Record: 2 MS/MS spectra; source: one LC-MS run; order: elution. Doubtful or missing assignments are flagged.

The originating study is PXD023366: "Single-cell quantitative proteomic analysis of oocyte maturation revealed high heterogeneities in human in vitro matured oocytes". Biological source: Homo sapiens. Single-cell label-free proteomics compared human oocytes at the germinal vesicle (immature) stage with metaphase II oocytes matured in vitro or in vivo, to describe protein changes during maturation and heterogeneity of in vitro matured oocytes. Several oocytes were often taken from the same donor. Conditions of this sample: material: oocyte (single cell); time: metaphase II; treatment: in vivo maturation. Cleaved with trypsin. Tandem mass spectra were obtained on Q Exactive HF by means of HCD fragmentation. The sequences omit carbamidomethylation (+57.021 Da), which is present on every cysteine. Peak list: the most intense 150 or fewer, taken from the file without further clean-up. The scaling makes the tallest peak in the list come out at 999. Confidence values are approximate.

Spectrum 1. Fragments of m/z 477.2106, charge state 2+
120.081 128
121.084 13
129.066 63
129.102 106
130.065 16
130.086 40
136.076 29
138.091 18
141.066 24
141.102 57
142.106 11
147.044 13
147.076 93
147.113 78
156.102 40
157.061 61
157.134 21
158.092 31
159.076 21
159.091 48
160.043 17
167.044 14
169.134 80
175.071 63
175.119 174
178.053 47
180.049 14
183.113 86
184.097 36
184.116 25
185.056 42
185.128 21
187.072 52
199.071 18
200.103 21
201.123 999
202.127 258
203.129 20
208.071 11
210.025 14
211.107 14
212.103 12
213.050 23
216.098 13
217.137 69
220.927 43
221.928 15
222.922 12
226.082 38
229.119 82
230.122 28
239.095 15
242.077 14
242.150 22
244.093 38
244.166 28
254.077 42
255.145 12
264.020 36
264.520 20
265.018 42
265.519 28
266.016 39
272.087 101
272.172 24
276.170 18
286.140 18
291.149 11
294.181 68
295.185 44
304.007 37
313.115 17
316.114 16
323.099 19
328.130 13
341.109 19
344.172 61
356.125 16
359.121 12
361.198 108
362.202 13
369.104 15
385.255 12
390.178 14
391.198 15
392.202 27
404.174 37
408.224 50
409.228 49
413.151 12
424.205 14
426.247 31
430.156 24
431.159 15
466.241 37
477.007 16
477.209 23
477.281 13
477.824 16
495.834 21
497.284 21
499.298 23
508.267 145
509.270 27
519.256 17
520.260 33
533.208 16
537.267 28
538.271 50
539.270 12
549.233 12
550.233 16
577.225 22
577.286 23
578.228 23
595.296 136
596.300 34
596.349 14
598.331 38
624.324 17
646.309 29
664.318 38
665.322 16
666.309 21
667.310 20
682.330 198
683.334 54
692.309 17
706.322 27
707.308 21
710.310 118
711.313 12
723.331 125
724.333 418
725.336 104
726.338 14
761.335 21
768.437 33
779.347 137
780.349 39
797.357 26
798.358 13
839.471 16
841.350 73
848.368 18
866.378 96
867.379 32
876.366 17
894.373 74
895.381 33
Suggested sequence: SSD(-h2o)SSFWR, probability 0.90
Fragment ions: 175.119 y1; 361.198 y2; 508.267 y3; 595.296 y4; 682.330 y5; 779.347 y6; 390.178 y6++; 866.378 y7; 175.071 b2; 272.087 b3; 359.121 b4; 158.092 y1-NH3; 344.172 y2-NH3; 577.286 y4-H2O; 664.318 y5-H2O; 761.335 y6-H2O; 848.368 y7-H2O; 157.061 b2-H2O; 254.077 b3-H2O; 341.109 b4-H2O; 147.076 a2; 244.093 a3; 477.209 precursor++; 120.081 imm. F; 159.091 imm. W; 121.084 imm. F 13C; 362.202 y2 13C; 509.270 y3 13C; 596.300 y4 13C; 665.322 y5-H2O 13C; 683.334 y5 13C; 780.349 y6 13C; 867.379 y7 13C

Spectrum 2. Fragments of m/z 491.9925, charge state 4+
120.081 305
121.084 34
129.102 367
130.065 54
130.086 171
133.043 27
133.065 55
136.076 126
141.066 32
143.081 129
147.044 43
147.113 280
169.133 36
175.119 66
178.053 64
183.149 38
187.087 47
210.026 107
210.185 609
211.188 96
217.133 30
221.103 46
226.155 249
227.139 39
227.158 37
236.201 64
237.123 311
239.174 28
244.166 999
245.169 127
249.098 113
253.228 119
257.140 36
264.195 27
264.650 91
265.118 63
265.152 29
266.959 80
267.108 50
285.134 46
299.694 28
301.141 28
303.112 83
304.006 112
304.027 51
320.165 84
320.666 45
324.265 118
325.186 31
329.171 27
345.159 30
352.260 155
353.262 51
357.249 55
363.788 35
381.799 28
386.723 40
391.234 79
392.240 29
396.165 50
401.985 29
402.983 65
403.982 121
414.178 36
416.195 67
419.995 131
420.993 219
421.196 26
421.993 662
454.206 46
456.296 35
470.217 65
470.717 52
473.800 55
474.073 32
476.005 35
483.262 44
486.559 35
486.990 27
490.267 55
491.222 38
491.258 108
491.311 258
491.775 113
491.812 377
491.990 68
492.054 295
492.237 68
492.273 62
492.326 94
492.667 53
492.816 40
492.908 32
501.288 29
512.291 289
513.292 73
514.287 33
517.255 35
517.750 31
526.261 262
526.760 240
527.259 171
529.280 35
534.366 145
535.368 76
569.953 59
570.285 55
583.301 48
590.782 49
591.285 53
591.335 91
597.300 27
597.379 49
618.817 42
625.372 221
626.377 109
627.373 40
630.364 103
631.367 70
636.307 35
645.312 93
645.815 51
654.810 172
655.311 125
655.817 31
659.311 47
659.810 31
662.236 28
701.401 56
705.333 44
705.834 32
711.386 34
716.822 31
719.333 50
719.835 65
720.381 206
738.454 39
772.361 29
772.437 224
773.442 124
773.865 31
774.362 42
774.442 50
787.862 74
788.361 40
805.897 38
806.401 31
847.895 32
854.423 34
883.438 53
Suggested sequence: AADPLNLSFLLDEHFPK with a calcium ion in place of two protons (+37.947 Da) (unlocalised), probability 0.40
Fragment ions: 147.113 y1; 244.166 y2; 391.234 y3; 264.650 y4++; 329.171 y5++; 805.897 y13++; 854.423 y14++; 569.953 y14+++; 143.081 b2; 787.862 b14++; 129.102 y1-H2O; 130.086 y1-NH3; 226.155 y2-H2O; 227.139 y2-NH3; 320.165 y5-H2O++; 491.990 precursor++++; 325.186 internal-PLN; 396.165 internal-EHF-H2O; 414.178 internal-EHF; 120.081 imm. F; 121.084 imm. F 13C; 227.158 y2-H2O 13C; 245.169 y2 13C; 265.152 y4++ 13C; 320.666 y5-H2O++ 13C; 392.240 y3 13C; 492.237 precursor++++ 13C; 570.285 y14+++ 13C; 788.361 b14++ 13C; 806.401 y13++ 13C